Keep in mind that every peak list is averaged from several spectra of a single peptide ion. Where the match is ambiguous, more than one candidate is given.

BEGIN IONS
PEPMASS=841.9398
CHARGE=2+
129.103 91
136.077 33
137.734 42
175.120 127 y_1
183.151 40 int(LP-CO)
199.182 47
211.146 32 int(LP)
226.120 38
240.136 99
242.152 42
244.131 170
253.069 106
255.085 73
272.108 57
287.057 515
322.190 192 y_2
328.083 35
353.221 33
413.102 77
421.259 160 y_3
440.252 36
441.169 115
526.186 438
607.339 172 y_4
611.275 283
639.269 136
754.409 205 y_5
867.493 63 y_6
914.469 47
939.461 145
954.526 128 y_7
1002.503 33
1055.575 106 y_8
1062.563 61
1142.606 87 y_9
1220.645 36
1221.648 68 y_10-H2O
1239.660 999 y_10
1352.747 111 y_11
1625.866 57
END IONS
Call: LGC(+57.02)LPSTSIFWVFR
Posterior probability: 99%
Chemical formula: C80H119N19O19S; Calculated monoisotopic mass: 1681.8650 Da; Cleavages seen: 11 of 13

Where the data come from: In terms of species, the sample is from Escherichia coli. Fragmentation technique: HCD.